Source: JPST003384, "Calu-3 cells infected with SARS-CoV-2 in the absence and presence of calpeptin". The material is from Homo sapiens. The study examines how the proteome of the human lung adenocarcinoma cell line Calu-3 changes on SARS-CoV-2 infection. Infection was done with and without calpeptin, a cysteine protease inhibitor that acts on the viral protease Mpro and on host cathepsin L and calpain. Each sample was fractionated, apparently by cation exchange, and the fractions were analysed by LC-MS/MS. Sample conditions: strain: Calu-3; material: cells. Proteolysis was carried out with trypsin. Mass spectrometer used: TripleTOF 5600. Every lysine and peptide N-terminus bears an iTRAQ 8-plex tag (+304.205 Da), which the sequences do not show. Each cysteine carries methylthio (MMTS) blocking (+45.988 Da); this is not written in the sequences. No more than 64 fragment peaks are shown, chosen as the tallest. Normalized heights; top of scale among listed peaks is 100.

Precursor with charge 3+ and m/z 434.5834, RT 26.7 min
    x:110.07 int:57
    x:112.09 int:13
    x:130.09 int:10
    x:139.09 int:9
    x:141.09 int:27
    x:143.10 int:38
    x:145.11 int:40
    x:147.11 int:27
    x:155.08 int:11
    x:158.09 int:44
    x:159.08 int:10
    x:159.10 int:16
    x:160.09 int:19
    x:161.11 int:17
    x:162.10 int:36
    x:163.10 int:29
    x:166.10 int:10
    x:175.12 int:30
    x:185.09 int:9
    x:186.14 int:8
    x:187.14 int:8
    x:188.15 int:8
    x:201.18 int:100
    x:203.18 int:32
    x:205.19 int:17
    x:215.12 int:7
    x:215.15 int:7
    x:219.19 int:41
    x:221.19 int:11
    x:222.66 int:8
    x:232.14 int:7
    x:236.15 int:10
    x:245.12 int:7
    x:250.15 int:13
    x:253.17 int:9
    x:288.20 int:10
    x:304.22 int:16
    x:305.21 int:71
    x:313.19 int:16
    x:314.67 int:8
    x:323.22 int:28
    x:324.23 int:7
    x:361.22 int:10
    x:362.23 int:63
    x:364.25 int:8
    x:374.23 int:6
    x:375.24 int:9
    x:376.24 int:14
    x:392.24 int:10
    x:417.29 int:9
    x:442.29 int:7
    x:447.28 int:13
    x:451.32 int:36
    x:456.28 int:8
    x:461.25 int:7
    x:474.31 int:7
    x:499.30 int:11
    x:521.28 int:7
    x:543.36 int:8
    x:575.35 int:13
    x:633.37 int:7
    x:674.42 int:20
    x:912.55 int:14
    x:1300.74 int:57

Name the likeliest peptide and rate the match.
GHEVTLVSR [90%]

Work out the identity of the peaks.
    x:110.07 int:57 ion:imm. H
    x:112.09 int:13 ion:imm. R-NH3
    x:130.09 int:10 ion:unknown
    x:139.09 int:9 ion:unknown
    x:141.09 int:27 ion:unknown
    x:143.10 int:38 ion:unknown
    x:145.11 int:40 ion:unknown
    x:147.11 int:27 ion:unknown
    x:155.08 int:11 ion:unknown
    x:158.09 int:44 ion:unknown
    x:159.08 int:10 ion:unknown
    x:159.10 int:16 ion:unknown
    x:160.09 int:19 ion:unknown
    x:161.11 int:17 ion:unknown
    x:162.10 int:36 ion:unknown
    x:163.10 int:29 ion:unknown
    x:166.10 int:10 ion:unknown
    x:175.12 int:30 ion:y1
    x:185.09 int:9 ion:unknown
    x:186.14 int:8 ion:unknown
    x:187.14 int:8 ion:unknown
    x:188.15 int:8 ion:unknown
    x:201.18 int:100 ion:unknown
    x:203.18 int:32 ion:unknown
    x:205.19 int:17 ion:unknown
    x:215.12 int:7 ion:unknown
    x:215.15 int:7 ion:unknown
    x:219.19 int:41 ion:unknown
    x:221.19 int:11 ion:unknown
    x:222.66 int:8 ion:unknown
    x:232.14 int:7 ion:unknown
    x:236.15 int:10 ion:unknown
    x:245.12 int:7 ion:y2-NH3
    x:250.15 int:13 ion:b2²⁺
    x:253.17 int:9 ion:unknown
    x:288.20 int:10 ion:unknown
    x:304.22 int:16 ion:unknown
    x:305.21 int:71 ion:intact tag
    x:313.19 int:16 ion:unknown
    x:314.67 int:8 ion:b3²⁺
    x:323.22 int:28 ion:unknown
    x:324.23 int:7 ion:unknown
    x:361.22 int:10 ion:y3
    x:362.23 int:63 ion:b1
    x:364.25 int:8 ion:unknown
    x:374.23 int:6 ion:unknown
    x:375.24 int:9 ion:unknown
    x:376.24 int:14 ion:unknown
    x:392.24 int:10 ion:unknown
    x:417.29 int:9 ion:unknown
    x:442.29 int:7 ion:unknown
    x:447.28 int:13 ion:unknown
    x:451.32 int:36 ion:unknown
    x:456.28 int:8 ion:unknown
    x:461.25 int:7 ion:unknown
    x:474.31 int:7 ion:y4
    x:499.30 int:11 ion:b2
    x:521.28 int:7 ion:unknown
    x:543.36 int:8 ion:unknown
    x:575.35 int:13 ion:y5
    x:633.37 int:7 ion:unknown
    x:674.42 int:20 ion:y6
    x:912.55 int:14 ion:unknown
    x:1300.74 int:57 ion:unknown